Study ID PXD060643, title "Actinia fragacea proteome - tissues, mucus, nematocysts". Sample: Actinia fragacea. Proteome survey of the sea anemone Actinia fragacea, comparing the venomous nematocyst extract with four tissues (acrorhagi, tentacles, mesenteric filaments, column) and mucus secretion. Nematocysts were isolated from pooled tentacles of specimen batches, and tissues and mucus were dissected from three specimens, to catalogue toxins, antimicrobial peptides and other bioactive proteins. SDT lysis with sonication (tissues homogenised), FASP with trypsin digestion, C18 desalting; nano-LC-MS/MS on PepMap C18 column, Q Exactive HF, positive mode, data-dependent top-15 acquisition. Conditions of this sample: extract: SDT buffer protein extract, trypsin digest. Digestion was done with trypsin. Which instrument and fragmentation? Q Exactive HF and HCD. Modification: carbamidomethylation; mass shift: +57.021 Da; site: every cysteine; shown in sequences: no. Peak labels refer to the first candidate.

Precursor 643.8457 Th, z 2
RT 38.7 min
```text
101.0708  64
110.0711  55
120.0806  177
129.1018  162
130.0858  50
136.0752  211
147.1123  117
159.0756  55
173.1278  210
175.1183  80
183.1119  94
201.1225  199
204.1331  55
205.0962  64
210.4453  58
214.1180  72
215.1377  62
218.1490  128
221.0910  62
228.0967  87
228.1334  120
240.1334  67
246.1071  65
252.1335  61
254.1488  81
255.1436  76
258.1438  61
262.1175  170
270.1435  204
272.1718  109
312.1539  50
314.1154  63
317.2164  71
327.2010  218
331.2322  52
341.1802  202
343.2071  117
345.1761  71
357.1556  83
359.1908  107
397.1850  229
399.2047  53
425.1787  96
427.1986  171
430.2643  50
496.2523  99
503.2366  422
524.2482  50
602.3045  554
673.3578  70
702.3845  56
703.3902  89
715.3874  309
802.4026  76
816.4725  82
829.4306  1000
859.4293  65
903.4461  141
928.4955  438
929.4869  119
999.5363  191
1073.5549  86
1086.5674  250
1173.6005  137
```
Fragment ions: y1 +R at 175.1183; y2 +P at 272.1718; y3 +A at 343.2071; y4 +C at 503.2366; y5 +V at 602.3045; y6 +L at 715.3874; y7 +N at 829.4306; y8 +V at 928.4955; y9 +A at 999.5363; y10 +S at 1086.5674; y11 +S at 1173.6005; b2 +LS at 201.1225; b4 +SA at 359.1908; y2-NH3 at 255.1436; b2-H2O at 183.1119; b3-H2O at 270.1435; b4-H2O at 341.1802; a2 at 173.1278; internal SA at 159.0756; internal VN at 214.1180; internal SSA-H2O at 228.0967; internal NL at 228.1334; internal SAV-H2O at 240.1334; internal SSA at 246.1071; internal SAV at 258.1438; internal VNL at 327.2010; internal SSAV at 345.1761
Peptide matches: {"LSSAVNLVCAPR": "near certain, 99%"}
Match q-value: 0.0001
Observed mass: 1285.677 Da